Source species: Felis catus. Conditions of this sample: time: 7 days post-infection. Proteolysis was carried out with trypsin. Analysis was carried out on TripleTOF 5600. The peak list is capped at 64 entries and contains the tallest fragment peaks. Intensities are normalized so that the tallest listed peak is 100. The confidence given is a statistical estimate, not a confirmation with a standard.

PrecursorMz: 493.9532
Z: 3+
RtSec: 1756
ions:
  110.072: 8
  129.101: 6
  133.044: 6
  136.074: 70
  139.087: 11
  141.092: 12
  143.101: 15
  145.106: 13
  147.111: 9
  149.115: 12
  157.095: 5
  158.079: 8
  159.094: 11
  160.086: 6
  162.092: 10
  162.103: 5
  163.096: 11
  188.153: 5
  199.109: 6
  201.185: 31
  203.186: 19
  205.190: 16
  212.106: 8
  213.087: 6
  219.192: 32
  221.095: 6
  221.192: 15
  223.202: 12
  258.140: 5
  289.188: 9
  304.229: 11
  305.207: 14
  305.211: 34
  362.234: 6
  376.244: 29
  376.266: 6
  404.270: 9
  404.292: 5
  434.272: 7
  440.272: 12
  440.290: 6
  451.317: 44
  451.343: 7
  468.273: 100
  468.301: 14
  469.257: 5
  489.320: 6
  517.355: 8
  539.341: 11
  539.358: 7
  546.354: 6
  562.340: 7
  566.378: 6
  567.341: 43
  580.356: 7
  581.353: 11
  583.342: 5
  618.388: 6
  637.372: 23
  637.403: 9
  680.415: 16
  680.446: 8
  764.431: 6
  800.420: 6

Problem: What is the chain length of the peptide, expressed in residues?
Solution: 7 residues long.

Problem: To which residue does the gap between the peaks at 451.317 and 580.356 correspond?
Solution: Gap 129.039: glutamate (E), residue mass 129.043.

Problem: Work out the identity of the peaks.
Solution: [(136.07, "Y immonium"), (305.21, "tag ion"), (440.27, "a1"), (451.32, "y1"), (468.27, "b1"), (539.34, "a2"), (562.34, "y2-18"), (567.34, "b2"), (580.36, "y2"), (637.37, "y3"), (680.42, "b3")]

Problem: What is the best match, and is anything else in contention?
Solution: (itraq8)-YVLYGEK(itraq8)
Confidence in the match: 98%